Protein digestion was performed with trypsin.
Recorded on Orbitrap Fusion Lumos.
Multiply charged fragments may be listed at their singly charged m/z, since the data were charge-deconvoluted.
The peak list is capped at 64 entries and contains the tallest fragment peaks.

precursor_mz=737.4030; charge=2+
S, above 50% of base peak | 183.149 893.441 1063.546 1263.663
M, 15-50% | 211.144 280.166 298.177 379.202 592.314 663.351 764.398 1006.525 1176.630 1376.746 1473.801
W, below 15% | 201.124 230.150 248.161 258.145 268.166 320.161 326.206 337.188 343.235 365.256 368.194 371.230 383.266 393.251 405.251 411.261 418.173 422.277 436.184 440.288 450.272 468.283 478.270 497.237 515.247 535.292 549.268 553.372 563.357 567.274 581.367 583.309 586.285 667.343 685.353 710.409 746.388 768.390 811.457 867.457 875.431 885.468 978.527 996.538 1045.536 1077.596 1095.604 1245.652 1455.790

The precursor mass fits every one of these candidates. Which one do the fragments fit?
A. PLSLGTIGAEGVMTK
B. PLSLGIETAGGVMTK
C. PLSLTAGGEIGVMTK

Answer: B (PLSLGIETAGGVMTK).

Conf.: firm
Explained peaks:
a2	183.149
int(LS)	201.124
b2	211.144
y2-18	230.150
y2	248.161
int(SLG)	258.145
b3-18	280.166
b3	298.177
int(LSLG)	371.230
y3	379.202
a4	383.266
b4-18	393.251
b4	411.261
a5	440.288
b5-18	450.272
b5	468.283
y4	478.270
y5	535.292
a6	553.372
b6-18	563.357
b6	581.367
y6	592.314
y7	663.351
b7	710.409
y8-18	746.388
y8	764.398
b8	811.457
y9-18	875.431
y9	893.441
b11-18	978.527
b11	996.538
y10	1006.525
y11-18	1045.536
y11	1063.546
b12-18	1077.596
b12	1095.604
y12	1176.630
y13-18	1245.652
y13	1263.663
y14	1376.746
parent	1473.801